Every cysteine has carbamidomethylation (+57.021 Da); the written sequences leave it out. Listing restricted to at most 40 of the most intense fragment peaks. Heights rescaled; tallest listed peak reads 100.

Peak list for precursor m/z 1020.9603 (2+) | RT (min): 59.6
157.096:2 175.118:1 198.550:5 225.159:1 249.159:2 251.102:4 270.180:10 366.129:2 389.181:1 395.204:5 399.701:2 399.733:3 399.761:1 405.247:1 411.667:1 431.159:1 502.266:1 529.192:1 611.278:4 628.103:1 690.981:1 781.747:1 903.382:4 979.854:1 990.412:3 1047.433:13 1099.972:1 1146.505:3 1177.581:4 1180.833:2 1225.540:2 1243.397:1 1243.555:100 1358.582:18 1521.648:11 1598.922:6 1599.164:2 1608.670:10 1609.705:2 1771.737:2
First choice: GVLYSYDPVGSYESEGYR
Certainty: 0.99
Modified residues: none; Error: -2.5 ppm; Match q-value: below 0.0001; From protein: Proteasome subunit beta (G4VAQ6); Protein's organism: Schistosoma mansoni; Neutral mass: 2039.906 Da
Peak annotations:
- 175.118: y1
- 395.204: y3
- 611.278: y5
- 903.382: y7
- 990.412: y8
- 1047.433: y9
- 1146.505: y10
- 1243.555: y11
- 1358.582: y12
- 1521.648: y13
- 1608.670: y14
- 1771.737: y15
- 157.096: b2
- 270.180: b3
- 1225.540: y11-H2O
- 502.266: b5-H2O
- 251.102: internal-YS
- 366.129: internal-SYD
- 529.192: internal-YSYD

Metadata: The sample was obtained from Schistosoma mansoni. Sample conditions: material: esophageal fragment of adult worm; time: adult, 45 days after mouse infection. For digestion, trypsin was used. The spectra were recorded on Q Exactive HF.